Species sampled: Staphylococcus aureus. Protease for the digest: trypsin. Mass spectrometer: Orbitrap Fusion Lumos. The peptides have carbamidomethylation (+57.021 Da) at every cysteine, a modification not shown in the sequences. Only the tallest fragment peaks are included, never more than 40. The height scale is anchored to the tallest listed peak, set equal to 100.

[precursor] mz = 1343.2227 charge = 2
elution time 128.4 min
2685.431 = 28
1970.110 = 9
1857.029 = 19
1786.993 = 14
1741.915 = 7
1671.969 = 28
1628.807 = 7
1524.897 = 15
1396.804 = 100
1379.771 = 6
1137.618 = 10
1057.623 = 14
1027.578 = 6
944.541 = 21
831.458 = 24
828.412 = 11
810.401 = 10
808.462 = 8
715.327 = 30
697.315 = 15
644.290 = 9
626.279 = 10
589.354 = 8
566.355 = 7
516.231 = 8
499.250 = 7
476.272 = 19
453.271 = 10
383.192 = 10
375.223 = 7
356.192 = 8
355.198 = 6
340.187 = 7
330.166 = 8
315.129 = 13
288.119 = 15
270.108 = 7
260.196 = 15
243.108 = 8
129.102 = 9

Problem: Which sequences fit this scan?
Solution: ADTIDQALADFKPEIIINQITDLK [0.99]

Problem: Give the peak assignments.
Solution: 129.102 y(1)-H2O, 243.108 int NQ, 260.196 y(2), 270.108 b(3)-H2O, 288.119 b(3), 315.129 int DQA, 330.166 int DTI, 340.187 int PEI, 355.198 int KPE, 356.192 int INQ, 375.223 y(3), 383.192 b(4)-H2O, 453.271 int PEII, 476.272 y(4), 516.231 b(5), 566.355 int PEIII, 589.354 y(5), 626.279 b(6)-H2O, 644.290 b(6), 697.315 b(7)-H2O, 715.327 b(7), 810.401 b(8)-H2O, 828.412 b(8), 831.458 y(7), 944.541 y(8), 1057.623 y(9), 1379.771 y(12)-NH3, 1396.804 y(12), 1524.897 y(13), 1628.807 b(15), 1671.969 y(14), 1741.915 b(16), 1786.993 y(15), 2685.431 precursor

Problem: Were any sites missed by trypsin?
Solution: Zero.